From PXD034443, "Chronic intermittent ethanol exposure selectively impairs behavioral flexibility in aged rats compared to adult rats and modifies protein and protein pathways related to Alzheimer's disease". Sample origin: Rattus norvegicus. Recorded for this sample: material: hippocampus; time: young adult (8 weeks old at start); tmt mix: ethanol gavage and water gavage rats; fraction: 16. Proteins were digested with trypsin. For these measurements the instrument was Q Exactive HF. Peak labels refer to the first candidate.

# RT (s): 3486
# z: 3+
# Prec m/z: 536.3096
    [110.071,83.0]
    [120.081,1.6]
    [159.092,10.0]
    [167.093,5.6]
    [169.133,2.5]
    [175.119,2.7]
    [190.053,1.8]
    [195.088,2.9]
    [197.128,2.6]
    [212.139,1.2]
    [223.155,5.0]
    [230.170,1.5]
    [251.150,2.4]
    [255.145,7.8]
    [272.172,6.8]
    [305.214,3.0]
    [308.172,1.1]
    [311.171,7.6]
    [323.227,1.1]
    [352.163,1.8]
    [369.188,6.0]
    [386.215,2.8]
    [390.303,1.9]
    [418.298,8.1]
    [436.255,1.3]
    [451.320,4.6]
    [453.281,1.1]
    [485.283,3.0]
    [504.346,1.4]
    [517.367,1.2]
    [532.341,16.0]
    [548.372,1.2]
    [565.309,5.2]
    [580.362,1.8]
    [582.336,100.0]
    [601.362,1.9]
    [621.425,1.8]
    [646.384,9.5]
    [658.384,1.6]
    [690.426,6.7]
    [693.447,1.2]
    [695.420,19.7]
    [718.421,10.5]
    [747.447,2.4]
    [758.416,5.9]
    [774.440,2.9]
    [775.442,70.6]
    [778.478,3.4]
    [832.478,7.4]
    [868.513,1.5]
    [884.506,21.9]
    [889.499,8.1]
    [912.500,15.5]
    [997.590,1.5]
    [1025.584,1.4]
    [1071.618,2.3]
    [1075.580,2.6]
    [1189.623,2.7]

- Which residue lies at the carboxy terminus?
  R (arginine).

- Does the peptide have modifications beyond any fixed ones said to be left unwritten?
  Yes, the following: a TMTpro tag on the N-terminus.

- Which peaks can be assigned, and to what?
  Imm-H	110.071
Imm-W	159.092
int GH-CO	167.093
int PV-CO	169.133
y1	175.119
int GH	195.088
int PV	197.128
int HI-CO	223.155
int HI	251.150
y2-NH3	255.145
y2	272.172
intact tag	305.214
int GHI	308.172
int PVN	311.171
y3-NH3	369.188
y3	386.215
a1	390.303
b1	418.298
y4	485.283
a2	504.346
b2	532.341
y5-NH3	565.309
y5	582.336
a3	690.426
y6	695.420
b3	718.421
a4	747.447
b4-NH3	758.416
b4	775.442
y7	832.478
a5	884.506
y8	889.499
b5	912.500
a6	997.590
b6	1025.584
y9	1075.580
y10	1189.623

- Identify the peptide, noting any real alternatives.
  [TMTpro]-LNWGHIPVNPR
Match confidence: confident, 99%

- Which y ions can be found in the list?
  y1, y2, y3, y4, y5, y6, y7, y8, y9 and y10.

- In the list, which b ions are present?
  b1, b2, b3, b4, b5 and b6.